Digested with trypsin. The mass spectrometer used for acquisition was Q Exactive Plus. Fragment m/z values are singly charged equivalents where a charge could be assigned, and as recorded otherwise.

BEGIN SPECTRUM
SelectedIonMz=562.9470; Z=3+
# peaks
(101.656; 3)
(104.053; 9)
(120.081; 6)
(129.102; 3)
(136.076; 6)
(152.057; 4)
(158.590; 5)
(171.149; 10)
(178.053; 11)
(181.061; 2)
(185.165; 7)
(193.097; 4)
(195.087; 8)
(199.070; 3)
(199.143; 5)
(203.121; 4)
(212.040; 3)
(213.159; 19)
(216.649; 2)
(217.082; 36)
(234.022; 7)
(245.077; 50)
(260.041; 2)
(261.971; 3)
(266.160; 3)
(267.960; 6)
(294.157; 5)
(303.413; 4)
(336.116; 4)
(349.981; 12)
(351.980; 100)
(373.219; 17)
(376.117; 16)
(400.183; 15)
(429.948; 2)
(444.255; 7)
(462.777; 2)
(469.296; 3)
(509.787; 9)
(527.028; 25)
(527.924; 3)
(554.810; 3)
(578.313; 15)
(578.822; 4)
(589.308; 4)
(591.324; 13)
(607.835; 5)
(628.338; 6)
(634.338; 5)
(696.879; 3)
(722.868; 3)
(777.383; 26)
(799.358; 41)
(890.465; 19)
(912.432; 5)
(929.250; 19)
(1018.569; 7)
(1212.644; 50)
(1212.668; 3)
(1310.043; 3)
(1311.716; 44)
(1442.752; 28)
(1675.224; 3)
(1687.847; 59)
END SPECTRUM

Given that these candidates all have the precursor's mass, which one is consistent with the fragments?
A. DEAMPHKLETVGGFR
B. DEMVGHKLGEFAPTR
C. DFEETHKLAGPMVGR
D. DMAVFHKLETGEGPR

B = DEMVGHKLGEFAPTR. Matched b and y ions per candidate: 2 for A, 13 for B, 0 for C and 0 for D.

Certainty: secure
Ions assigned: y3 = 373.219 | y4 = 444.255 | y5 = 591.324 | y7 = 777.383 | y8 = 890.465 | y9 = 1018.569 | y9^2 = 509.787 | y10^2 = 578.313 | y11 = 1212.644 | y12 = 1311.716 | y13 = 1442.752 | b2 = 245.077 | b3 = 376.117 | a2 = 217.082 | int. GH = 195.087 | int. HK = 266.160 | int. VGH = 294.157 | Imm-M = 104.053 | Imm-F = 120.081